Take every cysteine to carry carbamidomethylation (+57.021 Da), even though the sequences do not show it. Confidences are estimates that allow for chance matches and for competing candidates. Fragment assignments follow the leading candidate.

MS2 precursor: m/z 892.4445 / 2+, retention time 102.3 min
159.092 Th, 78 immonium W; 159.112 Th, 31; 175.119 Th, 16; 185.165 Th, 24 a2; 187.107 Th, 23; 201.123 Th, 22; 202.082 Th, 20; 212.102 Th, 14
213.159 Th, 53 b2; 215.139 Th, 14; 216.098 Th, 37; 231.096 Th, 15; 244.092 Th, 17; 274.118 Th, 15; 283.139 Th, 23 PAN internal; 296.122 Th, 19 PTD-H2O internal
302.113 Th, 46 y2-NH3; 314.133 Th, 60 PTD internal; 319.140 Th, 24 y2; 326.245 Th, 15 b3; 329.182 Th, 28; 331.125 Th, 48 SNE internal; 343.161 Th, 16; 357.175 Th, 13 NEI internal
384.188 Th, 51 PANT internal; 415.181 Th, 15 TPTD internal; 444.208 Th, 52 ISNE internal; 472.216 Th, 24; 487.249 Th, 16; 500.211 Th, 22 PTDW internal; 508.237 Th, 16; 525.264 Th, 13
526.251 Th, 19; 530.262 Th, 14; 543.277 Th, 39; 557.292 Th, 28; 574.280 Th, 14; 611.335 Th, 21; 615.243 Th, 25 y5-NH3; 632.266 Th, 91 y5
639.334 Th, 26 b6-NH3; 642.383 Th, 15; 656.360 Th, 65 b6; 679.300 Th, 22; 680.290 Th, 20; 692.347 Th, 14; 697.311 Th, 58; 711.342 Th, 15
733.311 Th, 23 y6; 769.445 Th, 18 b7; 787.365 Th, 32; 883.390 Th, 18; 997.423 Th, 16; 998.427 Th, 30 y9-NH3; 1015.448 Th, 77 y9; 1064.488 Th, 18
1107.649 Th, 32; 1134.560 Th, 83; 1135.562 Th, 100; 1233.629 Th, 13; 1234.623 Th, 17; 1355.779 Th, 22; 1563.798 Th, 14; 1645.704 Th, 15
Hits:
- VLISNEIPANTPTDWN | 90%
Modifications: none | Monoisotopic mass: 1782.8788 Da | Protein: Branched-chain amino acid ABC transporter, periplasmic branched-chain amino acid binding protein (SPO1830, Q5LSD8) | Precursor neutral mass: 1782.874 Da | Order not shown by the fragments: V1-L2, S4-E6, P8-N10, P12-D14, W15-N16

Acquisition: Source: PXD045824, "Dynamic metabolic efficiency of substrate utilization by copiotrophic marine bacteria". Species in the dataset: Alteromonas macleodii and Ruegeria pomeroyi DSS-3. Sample details: strain: DSS-3; material: cells; medium: acetate. Digested with trypsin. Acquisition was done on Orbitrap Fusion.